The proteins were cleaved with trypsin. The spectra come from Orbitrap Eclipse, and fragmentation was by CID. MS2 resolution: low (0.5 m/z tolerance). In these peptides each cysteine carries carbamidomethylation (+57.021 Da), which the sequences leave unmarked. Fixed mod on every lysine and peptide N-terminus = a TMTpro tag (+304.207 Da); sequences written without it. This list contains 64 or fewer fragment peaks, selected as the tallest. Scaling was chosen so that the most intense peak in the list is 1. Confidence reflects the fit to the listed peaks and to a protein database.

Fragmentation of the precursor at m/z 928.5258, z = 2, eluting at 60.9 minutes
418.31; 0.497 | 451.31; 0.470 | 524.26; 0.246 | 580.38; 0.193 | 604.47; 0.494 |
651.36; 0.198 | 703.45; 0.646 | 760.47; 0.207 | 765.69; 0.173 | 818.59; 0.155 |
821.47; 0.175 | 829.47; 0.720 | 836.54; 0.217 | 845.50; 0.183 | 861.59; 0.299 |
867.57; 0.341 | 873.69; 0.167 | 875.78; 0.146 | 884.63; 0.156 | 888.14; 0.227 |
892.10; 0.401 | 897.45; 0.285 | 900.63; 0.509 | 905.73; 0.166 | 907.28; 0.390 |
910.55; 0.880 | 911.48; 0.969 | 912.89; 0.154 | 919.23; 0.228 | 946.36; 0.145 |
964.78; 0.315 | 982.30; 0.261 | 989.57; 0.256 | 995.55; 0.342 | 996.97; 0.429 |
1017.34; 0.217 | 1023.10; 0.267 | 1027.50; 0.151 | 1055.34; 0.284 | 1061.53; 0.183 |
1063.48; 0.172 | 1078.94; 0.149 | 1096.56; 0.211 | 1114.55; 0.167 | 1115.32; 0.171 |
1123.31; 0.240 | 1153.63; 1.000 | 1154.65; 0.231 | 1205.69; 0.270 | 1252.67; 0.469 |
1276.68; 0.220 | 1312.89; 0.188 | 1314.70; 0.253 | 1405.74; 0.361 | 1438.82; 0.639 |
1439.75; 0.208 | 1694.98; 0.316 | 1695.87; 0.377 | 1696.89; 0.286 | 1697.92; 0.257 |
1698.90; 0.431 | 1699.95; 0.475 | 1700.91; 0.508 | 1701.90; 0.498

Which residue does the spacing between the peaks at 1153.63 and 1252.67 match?
A gap of 99.04 fits valine (V), residue mass 99.07.

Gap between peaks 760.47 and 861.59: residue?
The difference is 101.12, which corresponds to threonine (T), residue mass 101.05.

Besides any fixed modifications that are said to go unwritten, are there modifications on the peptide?
The answer is no.

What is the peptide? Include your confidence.
LWVGTGASEAEK (prob. 99%)

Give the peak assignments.
mz,ion
418.31,b1
451.31,y1
580.38,y2
604.47,b2
651.36,y3
703.45,b3
760.47,b4
861.59,b5
867.57,y5
989.57,b7
995.55,y7
1096.56,y8
1153.63,y9
1154.65,y9 13C
1205.69,b9
1252.67,y10
1276.68,b10
1405.74,b11
1438.82,y11
1439.75,y11 13C

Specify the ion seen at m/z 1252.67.
At m/z 1252.67 the ion is y10, which denotes the last 10 residues (VGTGASEAEK), charge 1+.

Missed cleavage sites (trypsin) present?
Count: 0.

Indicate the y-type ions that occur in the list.
y1, y2, y3, y5, y7, y8, y9, y10 and y11.

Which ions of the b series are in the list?
b1, b2, b3, b4, b5, b7, b9, b10 and b11.